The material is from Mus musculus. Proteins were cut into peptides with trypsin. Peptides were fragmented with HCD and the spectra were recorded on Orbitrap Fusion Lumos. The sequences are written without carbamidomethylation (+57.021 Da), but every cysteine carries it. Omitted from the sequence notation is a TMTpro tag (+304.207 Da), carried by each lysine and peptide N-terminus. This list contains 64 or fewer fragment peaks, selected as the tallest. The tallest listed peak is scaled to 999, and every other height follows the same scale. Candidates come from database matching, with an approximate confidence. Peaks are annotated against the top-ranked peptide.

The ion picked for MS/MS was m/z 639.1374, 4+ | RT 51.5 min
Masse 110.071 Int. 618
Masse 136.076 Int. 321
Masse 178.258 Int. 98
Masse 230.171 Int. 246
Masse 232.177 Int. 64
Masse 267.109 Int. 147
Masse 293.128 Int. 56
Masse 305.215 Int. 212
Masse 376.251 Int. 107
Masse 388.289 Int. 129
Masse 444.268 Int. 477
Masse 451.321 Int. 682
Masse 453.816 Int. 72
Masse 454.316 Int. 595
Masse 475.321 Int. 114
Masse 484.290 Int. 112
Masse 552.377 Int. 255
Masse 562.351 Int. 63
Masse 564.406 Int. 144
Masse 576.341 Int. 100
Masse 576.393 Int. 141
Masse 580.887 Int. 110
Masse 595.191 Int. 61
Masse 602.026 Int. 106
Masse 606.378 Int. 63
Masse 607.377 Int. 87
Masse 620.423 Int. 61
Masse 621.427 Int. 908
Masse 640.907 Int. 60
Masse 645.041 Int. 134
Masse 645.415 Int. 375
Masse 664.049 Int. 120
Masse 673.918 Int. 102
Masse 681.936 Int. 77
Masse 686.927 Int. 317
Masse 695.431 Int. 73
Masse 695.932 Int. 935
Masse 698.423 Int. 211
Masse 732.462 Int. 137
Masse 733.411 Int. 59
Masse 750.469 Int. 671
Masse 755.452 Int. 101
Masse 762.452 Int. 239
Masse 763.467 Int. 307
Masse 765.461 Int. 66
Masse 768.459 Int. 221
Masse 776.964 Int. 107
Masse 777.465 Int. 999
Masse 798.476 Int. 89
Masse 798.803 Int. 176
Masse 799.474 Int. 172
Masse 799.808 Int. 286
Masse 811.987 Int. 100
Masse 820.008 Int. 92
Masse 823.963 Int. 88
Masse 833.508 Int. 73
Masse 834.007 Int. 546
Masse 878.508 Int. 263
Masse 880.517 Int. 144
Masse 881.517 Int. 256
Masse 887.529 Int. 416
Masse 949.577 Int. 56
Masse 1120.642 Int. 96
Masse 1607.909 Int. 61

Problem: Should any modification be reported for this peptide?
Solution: No reportable modification.

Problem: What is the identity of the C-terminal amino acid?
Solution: K, lysine.

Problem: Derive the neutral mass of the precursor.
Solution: Evaluating 4 × (m/z − 1.00728) gives 2552.520 Da.

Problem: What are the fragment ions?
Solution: 451.32 y1+ +K, 564.41 y2+ +L, 621.43 y3+ +G, 750.47 y4+ +E, 887.53 y5+ +H, 444.27 y5++, 823.96 y12++, 376.25 b1+ +A, 475.32 b2+ +V, 454.32 b3++ +K, 552.38 b5++ +PV, 580.89 b6++ +G, 645.42 b7++ +E, 695.93 b8++ +T, 777.47 b9++ +Y, 834.01 b10++ +I, 602.03 b11+++ +H, 645.04 b12+++ +E, 664.05 b13+++ +G, 732.46 y4-H2O+, 686.93 b8-H2O++, 768.46 b9-H2O++, 267.11 int(HE), 110.07 H immonium, 136.08 Y immonium, 305.22 intact tag

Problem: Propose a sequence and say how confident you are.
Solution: AVKPVGETYIHEGLK
Match probability: 99%
Next best: nothing close

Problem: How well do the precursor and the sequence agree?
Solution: Error +2.2 ppm vs. calculated m/z 639.1360.

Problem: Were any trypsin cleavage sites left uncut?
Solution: No, none.